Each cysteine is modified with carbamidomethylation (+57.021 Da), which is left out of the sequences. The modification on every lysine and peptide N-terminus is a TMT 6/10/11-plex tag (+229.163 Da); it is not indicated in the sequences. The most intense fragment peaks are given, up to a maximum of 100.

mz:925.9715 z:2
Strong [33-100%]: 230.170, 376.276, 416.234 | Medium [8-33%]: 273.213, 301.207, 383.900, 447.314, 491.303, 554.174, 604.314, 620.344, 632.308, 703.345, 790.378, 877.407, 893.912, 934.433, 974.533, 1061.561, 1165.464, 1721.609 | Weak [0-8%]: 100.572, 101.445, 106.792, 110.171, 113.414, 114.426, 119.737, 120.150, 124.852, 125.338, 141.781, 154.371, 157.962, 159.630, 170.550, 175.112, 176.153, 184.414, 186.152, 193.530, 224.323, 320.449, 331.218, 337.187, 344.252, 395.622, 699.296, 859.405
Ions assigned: 230.170 intact tag, 376.276 y1+, 416.234 b2+, 632.308 b4+, 974.533 y7+, 301.207 b1+, 790.378 b6+, 703.345 b5+, 604.314 a4+, 273.213 a1+, 877.407 b7+, 491.303 y2+, 934.433 b8+, 620.344 y3+, 1061.561 y8+, 859.405 b7-H2O+
Assignment: ADSEASSGPVTEDK
Match probability: 0.99
Close rivals: none
PTMs: only the fixed ones | Mass error: -1.4 ppm | Intensity explained: 63% | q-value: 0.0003 | Source protein: SLIT-ROBO Rho GTPase-activating protein 1 (SRGAP1, Q7Z6B7) | Order not fixed by the main ion series: S3-E4, P9-T11

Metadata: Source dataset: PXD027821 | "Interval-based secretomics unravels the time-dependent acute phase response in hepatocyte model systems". The specimen is from Homo sapiens. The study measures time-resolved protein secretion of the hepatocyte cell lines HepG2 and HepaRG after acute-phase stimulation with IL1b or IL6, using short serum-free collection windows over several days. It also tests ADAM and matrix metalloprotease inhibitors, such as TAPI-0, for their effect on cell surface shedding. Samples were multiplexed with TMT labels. The sample: material: secretome (cell culture supernatant). The sample was digested using trypsin. The data come from Q Exactive.